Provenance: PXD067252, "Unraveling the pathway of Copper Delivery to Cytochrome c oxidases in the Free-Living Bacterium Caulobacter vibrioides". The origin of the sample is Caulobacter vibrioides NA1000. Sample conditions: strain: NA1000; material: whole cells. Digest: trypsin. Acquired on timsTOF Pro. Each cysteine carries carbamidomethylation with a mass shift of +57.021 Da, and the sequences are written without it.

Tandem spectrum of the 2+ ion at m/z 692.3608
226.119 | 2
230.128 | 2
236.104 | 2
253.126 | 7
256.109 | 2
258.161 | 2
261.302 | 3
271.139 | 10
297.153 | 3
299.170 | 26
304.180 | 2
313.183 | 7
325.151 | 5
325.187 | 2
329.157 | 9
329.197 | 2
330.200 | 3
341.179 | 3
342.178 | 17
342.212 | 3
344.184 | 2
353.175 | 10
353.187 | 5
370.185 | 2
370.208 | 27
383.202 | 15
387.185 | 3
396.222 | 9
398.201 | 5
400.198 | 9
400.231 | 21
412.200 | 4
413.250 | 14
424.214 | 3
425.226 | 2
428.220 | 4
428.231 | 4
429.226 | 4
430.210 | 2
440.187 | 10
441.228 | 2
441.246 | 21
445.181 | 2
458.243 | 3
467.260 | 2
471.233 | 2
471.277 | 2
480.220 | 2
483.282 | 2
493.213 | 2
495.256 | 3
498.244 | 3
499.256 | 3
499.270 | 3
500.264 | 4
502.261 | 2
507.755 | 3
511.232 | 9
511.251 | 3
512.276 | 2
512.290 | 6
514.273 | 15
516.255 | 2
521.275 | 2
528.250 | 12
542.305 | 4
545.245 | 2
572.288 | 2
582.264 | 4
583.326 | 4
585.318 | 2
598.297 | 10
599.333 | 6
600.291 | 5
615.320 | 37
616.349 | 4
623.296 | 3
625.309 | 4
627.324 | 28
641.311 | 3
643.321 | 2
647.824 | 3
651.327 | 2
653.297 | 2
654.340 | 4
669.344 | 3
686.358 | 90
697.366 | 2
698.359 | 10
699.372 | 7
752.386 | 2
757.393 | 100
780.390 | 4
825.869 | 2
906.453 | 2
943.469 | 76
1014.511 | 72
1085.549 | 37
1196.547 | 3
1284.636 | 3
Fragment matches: y3+ at 400.231, y4+ at 514.273, y5+ at 615.320, y6+ at 686.358, y7+ at 757.393, y8+ at 943.469, y9+ at 1014.511, y9++ at 507.755, y10+ at 1085.549, y12+ at 1284.636, b3+ at 299.170, b4+ at 370.208, b5+ at 441.246, b6+ at 627.324, b7+ at 698.359, y3-NH3+ at 383.202, y5-NH3+ at 598.297, b4-NH3+ at 353.187, b5-NH3+ at 424.214, a4+ at 342.212, a5+ at 413.250, a6+ at 599.333, int PQ at 226.119, int AQA at 271.139, int AQAA at 342.178, int AAWA at 400.198, int WAAT at 430.210
Proposed peptide: VAQAAWAATNPQR
Estimated confidence: 99%
PTMs: none | Molecular formula: C60H94N20O18 | Calculated mass: 1382.7055 Da | Precursor error: +1.1 ppm | Share of listed intensity explained: 71% | Source protein: methylmalonate-semialdehyde dehydrogenase (CoA acylating) (iolA, A0A0H3C960) | Position in protein: 53-65 | Order taken from the database: A2-Q3, P11-R13